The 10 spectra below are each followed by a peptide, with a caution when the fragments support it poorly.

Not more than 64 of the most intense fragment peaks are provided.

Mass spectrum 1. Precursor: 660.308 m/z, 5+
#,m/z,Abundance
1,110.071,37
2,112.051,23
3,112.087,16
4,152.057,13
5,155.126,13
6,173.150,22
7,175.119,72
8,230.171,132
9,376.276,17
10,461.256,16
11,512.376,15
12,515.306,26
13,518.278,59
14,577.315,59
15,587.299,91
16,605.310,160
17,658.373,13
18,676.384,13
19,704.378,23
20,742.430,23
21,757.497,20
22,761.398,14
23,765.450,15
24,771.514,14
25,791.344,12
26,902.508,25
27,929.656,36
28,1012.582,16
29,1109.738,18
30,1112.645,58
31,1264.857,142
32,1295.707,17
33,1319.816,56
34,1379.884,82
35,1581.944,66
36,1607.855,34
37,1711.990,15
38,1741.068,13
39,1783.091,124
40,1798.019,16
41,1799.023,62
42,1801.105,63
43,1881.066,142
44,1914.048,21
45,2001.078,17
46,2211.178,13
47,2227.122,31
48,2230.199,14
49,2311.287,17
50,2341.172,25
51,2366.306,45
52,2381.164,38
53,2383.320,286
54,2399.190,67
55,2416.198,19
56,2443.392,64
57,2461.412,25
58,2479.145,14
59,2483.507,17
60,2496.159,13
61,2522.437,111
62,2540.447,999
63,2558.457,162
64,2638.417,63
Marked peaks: 175.119 (y1 +R), 515.306 (y4 +PSR), 765.450 (y6 +HI), 902.508 (y7 +H), 1112.645 (y9 +PI), 461.256 (b3 +[+229.1629]-SGS), 518.278 (b4 +G), 605.310 (b5 +S), 704.378 (b6 +V), 761.398 (b7 +G), 1295.707 (y11-H3PO4), 1607.855 (y14-H3PO4), 2496.159 (y22-H3PO4), 587.299 (b5-H2O), 577.315 (a5), 676.384 (a6), 110.071 (imm. H), 112.087 (imm. R-NH3), 230.171 (intact tag)
Ranked matches:
1. [+229.1629]-SGSGSVGNGSSRYS[+79.9663]PSQNS[+79.9663]PIHHIPSRR [50%]
2. [+229.1629]-SGSGSVGNGS[+79.9663]SRYSPSQNS[+79.9663]PIHHIPSRR [15%]
3. [+229.1629]-SGSGSVGNGSS[+79.9663]RYSPSQNS[+79.9663]PIHHIPSRR [15%]
The doubt is over which residue is modified.

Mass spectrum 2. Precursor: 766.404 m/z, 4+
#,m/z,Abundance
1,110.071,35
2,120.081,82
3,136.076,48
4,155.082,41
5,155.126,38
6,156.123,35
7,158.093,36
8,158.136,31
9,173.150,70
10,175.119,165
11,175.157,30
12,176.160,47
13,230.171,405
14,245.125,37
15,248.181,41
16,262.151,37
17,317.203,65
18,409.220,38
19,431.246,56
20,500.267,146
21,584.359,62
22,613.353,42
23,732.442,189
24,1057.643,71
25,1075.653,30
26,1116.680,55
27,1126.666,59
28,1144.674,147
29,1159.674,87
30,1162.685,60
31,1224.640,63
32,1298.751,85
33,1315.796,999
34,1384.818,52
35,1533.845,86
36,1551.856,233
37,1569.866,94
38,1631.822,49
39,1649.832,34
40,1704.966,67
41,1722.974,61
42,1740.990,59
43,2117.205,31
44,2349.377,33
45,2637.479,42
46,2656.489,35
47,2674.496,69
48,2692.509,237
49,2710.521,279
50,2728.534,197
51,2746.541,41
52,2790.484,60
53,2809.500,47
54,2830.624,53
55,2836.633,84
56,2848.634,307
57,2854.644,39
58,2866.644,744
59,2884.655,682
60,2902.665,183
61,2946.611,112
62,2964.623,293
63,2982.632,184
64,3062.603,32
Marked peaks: 175.119 (y1 +R), 262.151 (y2 +S), 409.220 (y3 +F), 732.442 (y6 +PLL), 1315.796 (y9 +PK[+229.1629]E), 317.203 (b1 +[+229.1629]-S), 431.246 (b2 +N), 1075.653 (b6), 158.093 (y1-NH3), 245.125 (y2-NH3), 1384.818 (y10-H3PO4), 1722.974 (y14-H3PO4), 500.267 (b3-H2O), 613.353 (b4-H2O), 1057.643 (b6-H2O), 1144.674 (b7-H3PO4), 1224.640 (b7-H2O), 1298.751 (b9-H3PO4), 1649.832 (b12-H3PO4), 3062.603 (precursor), 584.359 (int PK[+229.1629]E), 120.081 (imm. F), 230.171 (intact tag)
Ranked matches:
1. [+229.1629]-SNSISK[+229.1629]S[+79.9663]PGPSS[+79.9663]PK[+229.1629]EPLLFSR [55%]
2. [+229.1629]-SNS[+79.9663]ISK[+229.1629]SPGPSS[+79.9663]PK[+229.1629]EPLLFSR [35%]
The doubt is over which residue is modified.

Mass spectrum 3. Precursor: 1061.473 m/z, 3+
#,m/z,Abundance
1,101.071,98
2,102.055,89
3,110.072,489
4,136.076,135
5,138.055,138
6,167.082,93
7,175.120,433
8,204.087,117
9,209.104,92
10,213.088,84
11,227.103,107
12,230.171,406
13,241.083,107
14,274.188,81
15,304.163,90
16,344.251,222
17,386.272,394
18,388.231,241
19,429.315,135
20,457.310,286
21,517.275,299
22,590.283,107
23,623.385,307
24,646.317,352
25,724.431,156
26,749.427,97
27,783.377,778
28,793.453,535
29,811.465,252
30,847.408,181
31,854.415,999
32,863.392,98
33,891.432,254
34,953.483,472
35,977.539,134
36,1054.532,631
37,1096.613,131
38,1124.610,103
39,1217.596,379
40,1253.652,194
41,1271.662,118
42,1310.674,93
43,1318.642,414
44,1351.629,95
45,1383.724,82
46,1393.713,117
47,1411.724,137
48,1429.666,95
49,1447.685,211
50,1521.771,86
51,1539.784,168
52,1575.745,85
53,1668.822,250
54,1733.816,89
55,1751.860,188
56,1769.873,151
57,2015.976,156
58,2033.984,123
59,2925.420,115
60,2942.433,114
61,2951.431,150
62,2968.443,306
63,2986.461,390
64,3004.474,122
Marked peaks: 175.120 (y1 +R), 274.188 (y2 +V), 388.231 (y3 +N), 517.275 (y4 +E), 646.317 (y5 +E), 783.377 (y6 +H), 854.415 (y7 +A), 953.483 (y8 +V), 1054.532 (y9 +T), 1217.596 (y10 +Y), 1318.642 (y11 +T), 1447.685 (y12 +E), 1575.745 (y13 +Q), 1733.816 (y15 +GT), 386.272 (b1 +[+229.1629]-R), 457.310 (b2 +A), 1429.666 (y12-H2O), 623.385 (b4-H3PO4), 724.431 (b5-H3PO4), 811.465 (b6-H3PO4), 891.432 (b6-H2O), 1351.629 (b10-H3PO4), 429.315 (a2), 209.104 (int AH), 101.071 (imm. Q), 102.055 (imm. E), 110.072 (imm. H), 136.076 (imm. Y), 230.171 (intact tag)
Ranked matches:
1. [+229.1629]-RAPS[+79.9663]TSPS[+79.9663]FEGTQETYTVAHEENVR [35%]
2. [+229.1629]-RAPSTS[+79.9663]PS[+79.9663]FEGTQETYTVAHEENVR [30%]
3. [+229.1629]-RAPST[+79.9663]SPS[+79.9663]FEGTQETYTVAHEENVR [10%]
4. [+229.1629]-RAPS[+79.9663]TS[+79.9663]PSFEGTQETYTVAHEENVR [5%]
The doubt is over which residue is modified.

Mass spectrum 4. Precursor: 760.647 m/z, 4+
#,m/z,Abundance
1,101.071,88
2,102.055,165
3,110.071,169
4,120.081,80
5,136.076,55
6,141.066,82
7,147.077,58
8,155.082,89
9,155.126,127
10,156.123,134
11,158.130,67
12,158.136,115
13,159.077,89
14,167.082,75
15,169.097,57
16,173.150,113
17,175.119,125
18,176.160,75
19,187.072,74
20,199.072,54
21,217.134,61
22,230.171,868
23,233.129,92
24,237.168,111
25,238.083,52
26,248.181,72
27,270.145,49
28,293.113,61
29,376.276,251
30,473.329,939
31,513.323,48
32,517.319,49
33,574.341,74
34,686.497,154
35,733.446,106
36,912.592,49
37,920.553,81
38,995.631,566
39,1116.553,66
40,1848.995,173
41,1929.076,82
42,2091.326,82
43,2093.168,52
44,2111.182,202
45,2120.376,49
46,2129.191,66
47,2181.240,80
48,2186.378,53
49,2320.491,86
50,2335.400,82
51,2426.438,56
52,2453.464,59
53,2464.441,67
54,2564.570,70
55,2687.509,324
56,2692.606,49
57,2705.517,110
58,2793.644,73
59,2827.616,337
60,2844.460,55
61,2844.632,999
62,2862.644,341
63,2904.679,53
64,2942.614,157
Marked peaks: 376.276 (y1 +K[+229.1629]), 473.329 (y2 +P), 237.168 (y2++), 733.446 (y4 +PY), 686.497 (b2 +[+229.1629]-VK[+229.1629]), 912.592 (b4 +PE), 1848.995 (y15-H3PO4), 995.631 (b5-H3PO4), 1929.076 (b14-H3PO4), 101.071 (imm. Q), 102.055 (imm. E), 110.071 (imm. H), 136.076 (imm. Y), 230.171 (intact tag)
Ranked matches:
1. [+229.1629]-VK[+229.1629]PET[+79.9663]PPRQSHSGSIS[+79.9663]PYPK[+229.1629] [45%]
2. [+229.1629]-VK[+229.1629]PET[+79.9663]PPRQS[+79.9663]HSGSISPYPK[+229.1629] [15%]
3. [+229.1629]-VK[+229.1629]PET[+79.9663]PPRQSHS[+79.9663]GSISPYPK[+229.1629] [10%]
4. [+229.1629]-VK[+229.1629]PETPPRQSHSGS[+79.9663]IS[+79.9663]PYPK[+229.1629] [5%]
The doubt is over which residue is modified.

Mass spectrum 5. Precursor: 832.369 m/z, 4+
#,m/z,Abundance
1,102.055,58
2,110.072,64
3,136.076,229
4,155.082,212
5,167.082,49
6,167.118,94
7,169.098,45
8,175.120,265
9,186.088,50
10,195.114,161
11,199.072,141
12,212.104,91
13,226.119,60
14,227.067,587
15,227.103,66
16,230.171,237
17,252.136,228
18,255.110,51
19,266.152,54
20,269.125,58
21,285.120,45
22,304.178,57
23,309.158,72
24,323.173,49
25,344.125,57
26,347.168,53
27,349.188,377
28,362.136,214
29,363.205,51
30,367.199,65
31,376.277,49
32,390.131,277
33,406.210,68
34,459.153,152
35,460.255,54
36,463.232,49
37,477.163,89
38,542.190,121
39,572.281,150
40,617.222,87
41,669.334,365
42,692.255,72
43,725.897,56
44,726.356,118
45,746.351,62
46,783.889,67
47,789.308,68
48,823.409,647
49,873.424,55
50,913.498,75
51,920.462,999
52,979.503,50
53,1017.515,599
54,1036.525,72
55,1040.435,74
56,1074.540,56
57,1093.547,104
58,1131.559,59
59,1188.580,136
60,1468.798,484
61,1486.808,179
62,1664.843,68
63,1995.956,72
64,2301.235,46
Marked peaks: 175.120 (y1 +R), 347.168 (y3 +GD), 572.281 (y6 +PGA), 669.334 (y7 +P), 726.356 (y8 +G), 823.409 (y9 +P), 920.462 (y10 +P), 1017.515 (y11 +P), 1074.540 (y12 +G), 1131.559 (y13 +G), 1188.580 (y14 +G), 227.067 (b2-H3PO4), 390.131 (b3-H3PO4), 477.163 (b4-H3PO4), 692.255 (b7-H3PO4), 789.308 (b8-H3PO4), 1040.435 (b11-H3PO4), 155.082 (int GP), 167.118 (int PP-CO), 169.098 (int PA), 186.088 (int AGG), 195.114 (int PP), 212.104 (int GGP), 226.119 (int PAG), 252.136 (int GPP), 266.152 (int PPA), 269.125 (int GGGP), 309.158 (int GGPP), 323.173 (int PPAG), 349.188 (int GPPP), 363.205 (int PPPA), 406.210 (int PGPPG), 460.255 (int PPPPA), 136.076 (imm. Y)
Ranked matches:
1. [+42.0106]-S[+79.9663]DYSTGGPPPGPPPPAGGGGGAGGAGGGPPPGPPGAGDR [85%]

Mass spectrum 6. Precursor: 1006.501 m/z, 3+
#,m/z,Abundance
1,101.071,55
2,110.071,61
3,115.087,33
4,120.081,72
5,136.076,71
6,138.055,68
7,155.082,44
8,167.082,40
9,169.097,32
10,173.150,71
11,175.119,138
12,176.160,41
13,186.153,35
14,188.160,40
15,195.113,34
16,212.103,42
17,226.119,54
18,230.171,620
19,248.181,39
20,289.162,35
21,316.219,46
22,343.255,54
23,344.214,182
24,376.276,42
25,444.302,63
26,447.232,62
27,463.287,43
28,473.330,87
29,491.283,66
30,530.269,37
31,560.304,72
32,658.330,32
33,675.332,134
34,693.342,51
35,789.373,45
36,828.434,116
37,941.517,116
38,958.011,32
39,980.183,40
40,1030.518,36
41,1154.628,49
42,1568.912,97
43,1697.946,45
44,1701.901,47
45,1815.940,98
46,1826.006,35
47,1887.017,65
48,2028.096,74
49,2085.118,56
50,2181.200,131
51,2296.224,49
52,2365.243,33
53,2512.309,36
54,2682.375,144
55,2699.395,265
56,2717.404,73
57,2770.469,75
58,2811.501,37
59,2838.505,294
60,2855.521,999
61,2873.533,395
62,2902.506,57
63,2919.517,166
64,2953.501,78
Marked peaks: 175.119 (y1 +R), 289.162 (y2 +N), 447.232 (y4 +GT), 344.214 (b1 +[+229.1629]-N), 491.283 (b2 +F), 530.269 (y5-CH4SO), 658.330 (y6-CH4SO), 828.434 (y8-CH4SO), 941.517 (y9-CH4SO), 1154.628 (y11-CH4SO), 1568.912 (y13-CH4SO), 1697.946 (y14-CH4SO), 1826.006 (y15-CH4SO), 2181.200 (y18-CH4SO), 2296.224 (y19-CH4SO), 560.304 (b3-H3PO4), 675.332 (b4-H3PO4), 789.373 (b5-H3PO4), 1030.518 (b7-H3PO4), 1701.901 (b11-H3PO4), 1815.940 (b12-H3PO4), 958.011 (b13-H3PO4++), 2028.096 (b14-H3PO4), 2085.118 (b15-H3PO4), 316.219 (a1), 463.287 (a2), 101.071 (imm. Q), 120.081 (imm. F), 230.171 (intact tag)
Ranked matches:
1. [+229.1629]-NFS[+79.9663]DNQLQEGK[+229.1629]NVIGLQM[+15.9949]GTNR [99%]

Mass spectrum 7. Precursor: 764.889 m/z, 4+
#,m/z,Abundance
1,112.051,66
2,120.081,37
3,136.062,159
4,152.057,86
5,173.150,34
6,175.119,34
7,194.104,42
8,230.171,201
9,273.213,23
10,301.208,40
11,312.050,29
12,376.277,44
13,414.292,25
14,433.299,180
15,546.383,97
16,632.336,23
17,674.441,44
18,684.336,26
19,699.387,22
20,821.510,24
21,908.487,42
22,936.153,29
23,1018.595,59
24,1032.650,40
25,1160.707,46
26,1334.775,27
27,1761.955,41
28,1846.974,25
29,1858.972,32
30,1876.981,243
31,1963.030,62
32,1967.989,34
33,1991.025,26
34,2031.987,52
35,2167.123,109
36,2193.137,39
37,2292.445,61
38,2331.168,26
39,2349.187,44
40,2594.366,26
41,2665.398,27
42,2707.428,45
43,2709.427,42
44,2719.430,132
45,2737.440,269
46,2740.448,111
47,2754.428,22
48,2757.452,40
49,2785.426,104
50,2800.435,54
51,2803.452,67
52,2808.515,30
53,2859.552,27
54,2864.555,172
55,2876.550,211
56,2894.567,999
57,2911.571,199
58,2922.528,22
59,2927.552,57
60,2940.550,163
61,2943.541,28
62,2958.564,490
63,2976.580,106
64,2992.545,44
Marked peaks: 376.277 (y1 +K[+229.1629]), 433.299 (y2 +G), 546.383 (y3 +I), 674.441 (y4 +Q), 821.510 (y5 +F), 301.208 (b1 +[+229.1629]-A), 414.292 (b2 +L), 1032.650 (b6), 1160.707 (b7 +Q), 1334.775 (b9 +SS), 1018.595 (y7-CH4SO), 1761.955 (b13-H3PO4), 1876.981 (b14-H3PO4), 1991.025 (b15-H3PO4), 273.213 (a1), 120.081 (imm. F), 230.171 (intact tag)
Ranked matches:
1. [+229.1629]-ALSSSK[+229.1629]QSSSS[+79.9663]RDDNM[+15.9949]FQIGK[+229.1629] [45%]
2. [+229.1629]-ALSSSK[+229.1629]QSSS[+79.9663]SRDDNM[+15.9949]FQIGK[+229.1629] [40%]
3. [+229.1629]-ALSSSK[+229.1629]QS[+79.9663]SSSRDDNM[+15.9949]FQIGK[+229.1629] [5%]
The doubt is over which residue is modified.

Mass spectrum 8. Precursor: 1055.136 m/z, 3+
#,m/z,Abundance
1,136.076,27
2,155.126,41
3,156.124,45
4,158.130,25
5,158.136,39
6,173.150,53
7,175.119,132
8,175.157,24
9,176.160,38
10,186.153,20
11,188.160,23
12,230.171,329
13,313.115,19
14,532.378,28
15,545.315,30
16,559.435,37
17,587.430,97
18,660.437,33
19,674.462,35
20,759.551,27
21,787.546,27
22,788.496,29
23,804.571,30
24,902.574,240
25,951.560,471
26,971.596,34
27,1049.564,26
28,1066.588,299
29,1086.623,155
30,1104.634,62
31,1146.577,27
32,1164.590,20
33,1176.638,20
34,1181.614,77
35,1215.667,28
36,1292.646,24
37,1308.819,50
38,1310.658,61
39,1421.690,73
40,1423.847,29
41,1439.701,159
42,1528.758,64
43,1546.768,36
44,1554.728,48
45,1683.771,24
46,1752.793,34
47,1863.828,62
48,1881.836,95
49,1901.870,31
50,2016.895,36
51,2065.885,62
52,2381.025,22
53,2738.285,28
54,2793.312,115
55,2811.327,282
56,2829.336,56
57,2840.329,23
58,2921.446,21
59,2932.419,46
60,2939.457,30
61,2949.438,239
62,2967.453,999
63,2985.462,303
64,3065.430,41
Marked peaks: 175.119 (y1 +R), 532.378 (y2 +K[+229.1629]), 660.437 (y3 +Q), 788.496 (y4 +Q), 951.560 (y5 +Y), 1066.588 (y6 +D), 1181.614 (y7 +D), 1310.658 (y8 +E), 1439.701 (y9 +E), 1554.728 (y10 +D), 1683.771 (y11 +E), 587.430 (b1 +[+229.1629]-K[+229.1629]), 674.462 (b2 +S), 787.546 (b3 +L), 902.574 (b4 +D), 1049.564 (y6-NH3), 1164.590 (y7-NH3), 1292.646 (y8-H2O), 1421.690 (y9-H2O), 1752.793 (y12-H3PO4), 1881.836 (y13-H3PO4), 971.596 (b5-H3PO4), 1086.623 (b6-H3PO4), 1215.667 (b7-H3PO4), 559.435 (a1), 759.551 (a3), 136.076 (imm. Y), 230.171 (intact tag)
Ranked matches:
1. [+229.1629]-K[+229.1629]SLDS[+79.9663]DES[+79.9663]EDEEDDYQQK[+229.1629]R [99%]

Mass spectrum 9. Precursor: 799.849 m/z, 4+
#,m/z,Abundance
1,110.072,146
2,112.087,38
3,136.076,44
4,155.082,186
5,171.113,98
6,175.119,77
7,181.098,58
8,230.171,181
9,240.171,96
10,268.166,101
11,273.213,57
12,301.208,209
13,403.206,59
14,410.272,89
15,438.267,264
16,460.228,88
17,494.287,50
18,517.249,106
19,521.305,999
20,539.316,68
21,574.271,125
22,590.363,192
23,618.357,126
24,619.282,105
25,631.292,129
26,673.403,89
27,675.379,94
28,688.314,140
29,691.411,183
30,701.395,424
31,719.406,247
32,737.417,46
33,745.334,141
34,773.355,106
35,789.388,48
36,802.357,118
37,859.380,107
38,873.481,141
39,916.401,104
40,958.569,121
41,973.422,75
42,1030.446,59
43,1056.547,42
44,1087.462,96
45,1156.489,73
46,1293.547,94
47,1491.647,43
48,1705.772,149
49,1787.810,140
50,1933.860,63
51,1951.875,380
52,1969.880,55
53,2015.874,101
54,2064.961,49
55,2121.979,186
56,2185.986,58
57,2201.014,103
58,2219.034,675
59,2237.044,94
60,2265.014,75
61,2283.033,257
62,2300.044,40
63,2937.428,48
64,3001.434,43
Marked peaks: 175.119 (y1 +R), 403.206 (y5), 460.228 (y6 +G), 517.249 (y7 +G), 574.271 (y8 +G), 631.292 (y9 +G), 688.314 (y10 +G), 745.334 (y11 +G), 802.357 (y12 +G), 859.380 (y13 +G), 916.401 (y14 +G), 973.422 (y15 +G), 1030.446 (y16 +G), 1087.462 (y17 +G), 301.208 (b1 +[+229.1629]-A), 438.267 (b2 +H), 619.282 (b3 +T[+79.9663]), 1156.489 (y18-H3PO4), 1293.547 (y19-H3PO4), 1491.647 (y21-H3PO4), 521.305 (b3-H3PO4), 618.357 (b4-H3PO4), 719.406 (b5-H3PO4), 873.481 (b7-H3PO4), 273.213 (a1), 410.272 (a2), 155.082 (int PG), 171.113 (int GI), 268.166 (int PGI), 110.072 (imm. H), 112.087 (imm. R-NH3), 136.076 (imm. Y), 230.171 (intact tag)
Ranked matches:
1. [+229.1629]-AHT[+79.9663]PTPGIYM[+15.9949]GRPTHS[+79.9663]GGGGGGGGGGGGGGGGR [50%]
2. [+229.1629]-AHTPT[+79.9663]PGIYM[+15.9949]GRPTHS[+79.9663]GGGGGGGGGGGGGGGGR [30%]
3. [+229.1629]-AHTPTPGIY[+79.9663]M[+15.9949]GRPTHS[+79.9663]GGGGGGGGGGGGGGGGR [10%]
The doubt is over which residue is modified.

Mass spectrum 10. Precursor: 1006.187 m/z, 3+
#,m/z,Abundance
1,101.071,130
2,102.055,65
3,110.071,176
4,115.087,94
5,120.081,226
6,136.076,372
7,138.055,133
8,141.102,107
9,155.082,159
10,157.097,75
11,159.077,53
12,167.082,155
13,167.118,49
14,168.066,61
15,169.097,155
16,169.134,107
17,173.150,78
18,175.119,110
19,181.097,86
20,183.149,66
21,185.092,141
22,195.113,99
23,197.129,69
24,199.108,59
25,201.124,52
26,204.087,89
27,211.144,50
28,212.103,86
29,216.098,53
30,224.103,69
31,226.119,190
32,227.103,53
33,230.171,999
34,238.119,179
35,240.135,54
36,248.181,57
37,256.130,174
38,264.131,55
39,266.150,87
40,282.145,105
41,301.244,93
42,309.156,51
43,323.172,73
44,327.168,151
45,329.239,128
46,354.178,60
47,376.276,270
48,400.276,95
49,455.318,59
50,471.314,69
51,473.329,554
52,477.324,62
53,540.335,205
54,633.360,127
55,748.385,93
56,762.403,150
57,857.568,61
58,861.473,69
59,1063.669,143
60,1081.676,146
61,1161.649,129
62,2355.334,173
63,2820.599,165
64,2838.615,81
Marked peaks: 376.276 (y1 +K[+229.1629]), 473.329 (y2 +P), 633.360 (y3 +C[+57.0215]), 762.403 (y4 +E), 861.473 (y5 +V), 329.239 (b1 +[+229.1629]-V), 400.276 (b2 +A), 471.314 (b3 +A), 455.318 (y2-H2O), 540.335 (b4-H3PO4), 1081.676 (b7-H3PO4), 1161.649 (b7-H2O), 301.244 (a1), 102.055 (imm. E), 230.171 (intact tag)
Ranked matches:
1. [+229.1629]-VAAS[+79.9663]PK[+229.1629]SPTAALNES[+79.9663]LVEC[+57.0215]PK[+229.1629] [45%]
2. [+229.1629]-VAAS[+79.9663]PK[+229.1629]S[+79.9663]PTAALNESLVEC[+57.0215]PK[+229.1629] [25%]
3. [+229.1629]-VAAS[+79.9663]PK[+229.1629]SPT[+79.9663]AALNESLVEC[+57.0215]PK[+229.1629] [25%]
The doubt is over which residue is modified.

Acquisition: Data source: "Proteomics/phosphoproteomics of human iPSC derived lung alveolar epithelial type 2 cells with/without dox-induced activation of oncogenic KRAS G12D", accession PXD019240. The sample analysed here came from Homo sapiens. The proteins had been digested by trypsin. Note that the instrument was Q Exactive HF-X. Note that fragments of known charge are reported as if singly charged.